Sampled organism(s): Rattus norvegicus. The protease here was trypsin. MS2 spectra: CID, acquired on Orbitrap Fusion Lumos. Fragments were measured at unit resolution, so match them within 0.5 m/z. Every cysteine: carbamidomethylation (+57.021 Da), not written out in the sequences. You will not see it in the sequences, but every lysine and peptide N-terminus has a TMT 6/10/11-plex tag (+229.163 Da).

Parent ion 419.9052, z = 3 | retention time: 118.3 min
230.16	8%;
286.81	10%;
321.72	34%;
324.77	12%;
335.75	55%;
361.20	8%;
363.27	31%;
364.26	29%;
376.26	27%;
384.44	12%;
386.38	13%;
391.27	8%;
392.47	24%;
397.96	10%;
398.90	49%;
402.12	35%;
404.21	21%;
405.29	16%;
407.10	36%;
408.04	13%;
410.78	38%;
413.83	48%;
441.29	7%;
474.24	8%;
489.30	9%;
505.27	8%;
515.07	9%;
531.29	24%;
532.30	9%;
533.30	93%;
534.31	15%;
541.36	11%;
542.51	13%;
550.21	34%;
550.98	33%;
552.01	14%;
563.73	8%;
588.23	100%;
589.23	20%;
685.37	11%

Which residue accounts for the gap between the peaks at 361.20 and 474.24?
The residue matching the gap of 113.04 is leucine or isoleucine (L/I), residue mass 113.08.

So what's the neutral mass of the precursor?
Taking the proton mass 1.00728 off the m/z and then multiplying by 3 gives 1256.694 Da.

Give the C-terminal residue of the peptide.
R (arginine).

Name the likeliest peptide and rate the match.
VGFHGGLWR
Est. probability: 99%

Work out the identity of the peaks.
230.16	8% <n/a>;
286.81	10% <n/a>;
321.72	34% <n/a>;
324.77	12% <n/a>;
335.75	55% <b4(2+)>;
361.20	8% <y2>;
363.27	31% <y6(2+)>;
364.26	29% <n/a>;
376.26	27% <n/a>;
384.44	12% <n/a>;
386.38	13% <b2>;
391.27	8% <n/a>;
392.47	24% <n/a>;
397.96	10% <n/a>;
398.90	49% <n/a>;
402.12	35% <n/a>;
404.21	21% <n/a>;
405.29	16% <n/a>;
407.10	36% <n/a>;
408.04	13% <n/a>;
410.78	38% <n/a>;
413.83	48% <n/a>;
441.29	7% <n/a>;
474.24	8% <y3>;
489.30	9% <n/a>;
505.27	8% <a3>;
515.07	9% <n/a>;
531.29	24% <y4>;
532.30	9% <y4 M+1>;
533.30	93% <b3>;
534.31	15% <b3 M+1>;
541.36	11% <n/a>;
542.51	13% <b8(2+)>;
550.21	34% <n/a>;
550.98	33% <n/a>;
552.01	14% <n/a>;
563.73	8% <n/a>;
588.23	100% <y5>;
589.23	20% <y5 M+1>;
685.37	11% <n/a>

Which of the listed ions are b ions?
b2, b3, b4 and b8.